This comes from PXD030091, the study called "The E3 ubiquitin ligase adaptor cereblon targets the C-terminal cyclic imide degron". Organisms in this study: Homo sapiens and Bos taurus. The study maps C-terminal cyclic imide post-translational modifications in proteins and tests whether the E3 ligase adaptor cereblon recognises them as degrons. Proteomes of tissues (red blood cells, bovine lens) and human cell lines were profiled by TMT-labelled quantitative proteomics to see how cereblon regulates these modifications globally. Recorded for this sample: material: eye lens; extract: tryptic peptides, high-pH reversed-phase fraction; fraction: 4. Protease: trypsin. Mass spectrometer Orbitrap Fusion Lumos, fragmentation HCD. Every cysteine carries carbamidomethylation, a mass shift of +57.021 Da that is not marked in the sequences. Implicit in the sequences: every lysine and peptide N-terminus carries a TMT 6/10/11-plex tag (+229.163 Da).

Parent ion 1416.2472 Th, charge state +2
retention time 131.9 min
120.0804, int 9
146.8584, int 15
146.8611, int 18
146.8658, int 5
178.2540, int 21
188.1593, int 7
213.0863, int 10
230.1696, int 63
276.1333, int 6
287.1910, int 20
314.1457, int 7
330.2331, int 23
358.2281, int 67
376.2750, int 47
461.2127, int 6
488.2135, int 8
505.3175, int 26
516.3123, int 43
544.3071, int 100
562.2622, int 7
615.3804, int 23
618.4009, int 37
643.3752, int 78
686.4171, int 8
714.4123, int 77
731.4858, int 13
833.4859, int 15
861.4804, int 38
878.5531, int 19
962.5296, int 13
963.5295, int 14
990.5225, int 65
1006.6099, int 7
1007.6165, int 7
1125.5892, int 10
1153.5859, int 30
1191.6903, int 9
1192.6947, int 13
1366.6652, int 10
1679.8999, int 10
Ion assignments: y1 +K at 376.2750 | y2 +E at 505.3175 | y3 +L at 618.4009 | y4 +I at 731.4858 | y5 +F at 878.5531 | y6 +Q at 1006.6099 | y8 +GQ at 1191.6903 | b1 +G at 287.1910 | b2 +A at 358.2281 | b3 +W at 544.3071 | b4 +V at 643.3752 | b5 +A at 714.4123 | b6 +F at 861.4804 | b7 +E at 990.5225 | b8 +Y at 1153.5859 | a2 at 330.2331 | a3 at 516.3123 | a4 at 615.3804 | a5 at 686.4171 | a6 at 833.4859 | a7 at 962.5296 | a8 at 1125.5892 | PD internal at 213.0863 | FQ internal at 276.1333 | QGQ internal at 314.1457 | FQGQ internal at 461.2127 | PDFQ internal at 488.2135 | imm F at 120.0804 | intact tag at 230.1696 | a7+i at 963.5295 | y6+i at 1007.6165 | y8+i at 1192.6947
Ranked matches: {"GAWVAFEYPDFQGQQFILEK": 0.99}
Formula: C130[13C]8H197N27[15N]2O35; Calculated monoisotopic mass: 2830.4736 Da; Intensity explained: 91%; Protein: Beta-crystallin A2 (CRYBA2, P26444); Order not shown by the fragments: P9-Q12, G13-Q14